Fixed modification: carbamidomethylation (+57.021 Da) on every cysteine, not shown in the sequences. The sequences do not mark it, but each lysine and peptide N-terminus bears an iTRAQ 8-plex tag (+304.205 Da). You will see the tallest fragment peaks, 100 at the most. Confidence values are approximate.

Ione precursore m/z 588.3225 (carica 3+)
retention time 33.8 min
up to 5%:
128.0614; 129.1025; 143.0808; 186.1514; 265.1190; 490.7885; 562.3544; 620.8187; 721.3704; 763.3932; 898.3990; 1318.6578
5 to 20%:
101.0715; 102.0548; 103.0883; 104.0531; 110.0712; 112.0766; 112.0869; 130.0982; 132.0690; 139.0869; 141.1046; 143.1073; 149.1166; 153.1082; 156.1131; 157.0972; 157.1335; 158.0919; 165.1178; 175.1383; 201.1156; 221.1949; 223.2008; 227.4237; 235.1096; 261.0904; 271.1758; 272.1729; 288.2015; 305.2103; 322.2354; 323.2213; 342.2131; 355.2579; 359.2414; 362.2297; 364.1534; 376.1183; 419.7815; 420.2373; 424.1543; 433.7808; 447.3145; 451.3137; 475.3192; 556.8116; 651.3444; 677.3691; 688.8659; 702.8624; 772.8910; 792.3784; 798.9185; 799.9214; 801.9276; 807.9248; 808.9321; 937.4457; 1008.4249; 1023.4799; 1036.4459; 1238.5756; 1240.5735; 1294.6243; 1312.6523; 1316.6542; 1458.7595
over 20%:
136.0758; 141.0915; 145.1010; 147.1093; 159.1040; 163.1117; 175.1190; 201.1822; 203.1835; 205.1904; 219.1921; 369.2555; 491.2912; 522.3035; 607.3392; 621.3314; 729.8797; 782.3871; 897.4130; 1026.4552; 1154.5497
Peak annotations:
| m/z | ion |
|---|---|
| 175.1190 | y1 |
| 288.2015 | y2 |
| 359.2414 | y3 |
| 522.3035 | y4 |
| 651.3444 | y5 |
| 782.3871 | y6 |
| 897.4130 | y7 |
| 1026.4552 | y8 |
| 369.2555 | b1^2 |
| 433.7808 | b2^2 |
| 491.2912 | b3^2 |
| 556.8116 | b4^2 |
| 621.3314 | b5^2 |
| 702.8624 | b6^2 |
| 158.0919 | y1-NH3 |
| 271.1758 | y2-NH3 |
| 342.2131 | y3-NH3 |
| 1458.7595 | b7-NH3 |
| 729.8797 | b7-NH3^2 |
| 235.1096 | YA internal |
| 261.0904 | ME internal |
| 376.1183 | EDM internal |
| 424.1543 | MEY internal |
| 102.0548 | Imm-E |
| 104.0531 | Imm-M |
| 112.0869 | Imm-R-NH3 |
| 136.0758 | Imm-Y |
| 305.2103 | cleaved tag |
Leading candidate: KEDMEYALR
Confidence: 99%
Modifications: only the fixed ones; Chemical formula: C63[13C]14H127N19[15N]2O23S; Share of listed intensity explained: 45%; Bonds covered: 8 of 8; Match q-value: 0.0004; Observed mass: 1761.946 Da; Residues the ladder does not order: none

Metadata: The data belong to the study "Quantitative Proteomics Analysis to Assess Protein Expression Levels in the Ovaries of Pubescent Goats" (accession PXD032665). Taxonomy: Capra hircus. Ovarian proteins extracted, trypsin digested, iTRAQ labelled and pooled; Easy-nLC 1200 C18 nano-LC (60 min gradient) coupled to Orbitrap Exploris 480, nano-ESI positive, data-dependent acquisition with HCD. Proteins were digested with trypsin.